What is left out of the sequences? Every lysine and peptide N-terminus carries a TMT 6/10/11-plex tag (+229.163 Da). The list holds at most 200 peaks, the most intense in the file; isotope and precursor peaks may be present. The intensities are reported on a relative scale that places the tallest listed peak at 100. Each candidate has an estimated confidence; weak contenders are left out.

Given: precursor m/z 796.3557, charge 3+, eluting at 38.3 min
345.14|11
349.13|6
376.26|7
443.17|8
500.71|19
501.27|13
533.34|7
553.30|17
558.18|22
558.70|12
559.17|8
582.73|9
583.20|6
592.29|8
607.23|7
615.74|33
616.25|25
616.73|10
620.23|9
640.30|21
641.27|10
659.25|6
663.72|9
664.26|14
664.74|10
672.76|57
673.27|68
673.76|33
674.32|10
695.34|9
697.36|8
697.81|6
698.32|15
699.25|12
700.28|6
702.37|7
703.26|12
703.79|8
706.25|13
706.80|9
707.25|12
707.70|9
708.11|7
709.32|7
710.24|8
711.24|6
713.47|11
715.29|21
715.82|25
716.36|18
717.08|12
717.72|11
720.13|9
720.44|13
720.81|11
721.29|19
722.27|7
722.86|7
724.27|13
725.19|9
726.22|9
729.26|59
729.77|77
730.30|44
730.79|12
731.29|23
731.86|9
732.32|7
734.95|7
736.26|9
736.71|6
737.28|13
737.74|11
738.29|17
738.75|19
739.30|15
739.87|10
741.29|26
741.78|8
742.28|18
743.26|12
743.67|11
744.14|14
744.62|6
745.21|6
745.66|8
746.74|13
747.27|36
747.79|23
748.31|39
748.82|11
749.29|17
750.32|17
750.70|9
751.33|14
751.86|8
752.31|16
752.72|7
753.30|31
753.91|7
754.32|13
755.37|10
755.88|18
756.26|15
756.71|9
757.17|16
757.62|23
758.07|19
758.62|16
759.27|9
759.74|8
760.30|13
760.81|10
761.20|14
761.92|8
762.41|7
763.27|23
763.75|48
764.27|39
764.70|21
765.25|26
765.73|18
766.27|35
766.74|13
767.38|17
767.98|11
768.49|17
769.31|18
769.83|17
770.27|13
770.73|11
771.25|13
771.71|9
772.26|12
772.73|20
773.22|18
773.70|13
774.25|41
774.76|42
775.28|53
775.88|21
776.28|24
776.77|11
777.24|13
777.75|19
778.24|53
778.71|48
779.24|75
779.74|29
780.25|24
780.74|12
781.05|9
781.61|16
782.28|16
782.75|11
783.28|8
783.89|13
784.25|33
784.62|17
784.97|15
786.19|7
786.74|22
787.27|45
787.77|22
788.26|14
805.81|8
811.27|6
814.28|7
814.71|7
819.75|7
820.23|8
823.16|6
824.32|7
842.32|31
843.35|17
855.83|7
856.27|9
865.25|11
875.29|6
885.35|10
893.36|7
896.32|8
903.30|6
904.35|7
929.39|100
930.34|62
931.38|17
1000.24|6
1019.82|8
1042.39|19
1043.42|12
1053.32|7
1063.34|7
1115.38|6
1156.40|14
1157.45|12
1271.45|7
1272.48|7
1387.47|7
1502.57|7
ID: DSTSQHDDDNISTTSGFSSR selected as M+1
Conf.: 85%
Not ruled out: none of these 15%
Calculated mass: 2385.0519 Da | Intensity explained: 19% | Order taken from the database: S2-T3, G16-F17, S18-R20
Peak annotations: 929.39 y9, 729.77 b11 2+, 673.27 b10 2+, 930.34 y9 isotope, 748.31 b5, 615.74 b9 2+, 842.32 y8, 741.29 y7, 640.30 y6, 1042.39 y10, 843.35 y8 isotope, 553.30 y5, 1156.40 y11, 1157.45 y11 isotope, 1043.42 y10 isotope, 345.14 b1, 641.27 y6 isotope, 885.35 b6, 620.23 b4, 824.32 y8-H2O, 1271.45 y12, 1272.48 y12 isotope, 533.34 b3, 819.75 y15 2+, 1115.38 b8, 349.13 y3

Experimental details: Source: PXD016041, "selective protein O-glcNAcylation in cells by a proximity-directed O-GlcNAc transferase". organism=Homo sapiens. Proteolysis was carried out with trypsin. Peptides were fragmented with CID and the spectra were recorded on LTQ Orbitrap. Fragments were measured at unit resolution, so match them within 0.5 m/z.